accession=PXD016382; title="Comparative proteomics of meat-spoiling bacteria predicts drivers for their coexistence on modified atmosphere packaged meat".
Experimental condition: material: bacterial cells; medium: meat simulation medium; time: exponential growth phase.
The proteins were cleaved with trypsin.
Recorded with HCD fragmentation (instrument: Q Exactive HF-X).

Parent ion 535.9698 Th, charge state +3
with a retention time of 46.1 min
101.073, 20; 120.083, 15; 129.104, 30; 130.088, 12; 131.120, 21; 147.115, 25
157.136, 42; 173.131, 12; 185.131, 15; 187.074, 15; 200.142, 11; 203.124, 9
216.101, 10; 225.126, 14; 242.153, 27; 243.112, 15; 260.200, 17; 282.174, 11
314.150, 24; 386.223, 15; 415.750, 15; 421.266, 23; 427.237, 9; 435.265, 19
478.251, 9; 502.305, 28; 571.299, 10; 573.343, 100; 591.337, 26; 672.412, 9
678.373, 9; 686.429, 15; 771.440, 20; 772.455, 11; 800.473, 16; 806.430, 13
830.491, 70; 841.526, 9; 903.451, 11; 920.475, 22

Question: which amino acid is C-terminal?
K, that is, lysine.

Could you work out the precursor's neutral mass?
It comes to 1604.888 Da, via (m/z − 1.00728) × 3.

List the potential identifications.
KYWLSQNIANQIK
Confidence: 99%

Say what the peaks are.
147.115  y(1)
260.200  y(2)
502.305  y(4)
573.343  y(5)
686.429  y(6)
800.473  y(7)
478.251  b(3)
591.337  b(4)
678.373  b(5)
806.430  b(6)
920.475  b(7)
129.104  y(1)-H2O
130.088  y(1)-NH3
903.451  b(7)-NH3
314.150  int ANQ
427.237  int QNIA
101.073  immonium Q

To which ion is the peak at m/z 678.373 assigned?
For m/z 678.373, the assignment is b(5): the first 5 residues (KYWLS), charge 1+.

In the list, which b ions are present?
b3, b4, b5, b6 and b7.